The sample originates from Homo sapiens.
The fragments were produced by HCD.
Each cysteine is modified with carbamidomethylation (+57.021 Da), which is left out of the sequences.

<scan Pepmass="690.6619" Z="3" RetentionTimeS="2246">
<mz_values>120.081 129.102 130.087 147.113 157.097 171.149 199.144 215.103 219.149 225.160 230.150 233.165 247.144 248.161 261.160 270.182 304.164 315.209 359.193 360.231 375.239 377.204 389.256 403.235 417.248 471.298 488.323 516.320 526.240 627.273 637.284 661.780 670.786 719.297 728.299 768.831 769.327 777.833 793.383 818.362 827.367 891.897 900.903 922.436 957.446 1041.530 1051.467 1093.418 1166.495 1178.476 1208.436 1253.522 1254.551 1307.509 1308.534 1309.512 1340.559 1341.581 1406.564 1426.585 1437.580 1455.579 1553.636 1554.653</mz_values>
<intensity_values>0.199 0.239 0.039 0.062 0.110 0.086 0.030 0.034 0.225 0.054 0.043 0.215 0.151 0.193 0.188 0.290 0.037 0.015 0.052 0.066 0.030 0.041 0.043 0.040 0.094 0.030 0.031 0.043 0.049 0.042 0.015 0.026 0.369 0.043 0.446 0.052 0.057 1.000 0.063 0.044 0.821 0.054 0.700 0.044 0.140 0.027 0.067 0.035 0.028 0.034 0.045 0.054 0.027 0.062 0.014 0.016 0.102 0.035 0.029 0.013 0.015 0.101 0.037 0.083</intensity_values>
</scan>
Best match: GVIFVVDSSDEERMEETK, 99%
Formula: C87H140N22O34S
Calculated monoisotopic mass: 2068.9623 Da
Matched intensity: 92%
Precursor neutral mass: 2068.964 Da
Residues the ladder does not order: G1-V2, M14-E15
Annotated peaks:
120.081	imm(F)
129.102	a2
130.087	y1-NH3
147.113	y1
157.097	b2
171.149	int VV-CO
199.144	int VV
215.103	int VD
219.149	int FV-CO
230.150	y2-H2O
233.165	int IF-CO
247.144	int FV
248.161	y2
261.160	int IF
270.182	b3
359.193	y3-H2O
360.231	int VIF
377.204	y3
389.256	a4
417.248	b4
488.323	a5
516.320	b5
526.240	y8^2
627.273	y10^2
637.284	y5
661.780	y11-H2O^2
670.786	y11^2
719.297	y12-H2O^2
728.299	y12^2
768.831	y13-H2O^2
769.327	y13-NH3^2
777.833	y13^2
793.383	y6
818.362	y14-H2O^2
827.367	y14^2
891.897	y15-H2O^2
900.903	y15^2
922.436	y7
957.446	y16^2
1051.467	y8
1166.495	y9
1253.522	y10
1340.559	y11
1437.580	y12-H2O
1455.579	y12
1554.653	y13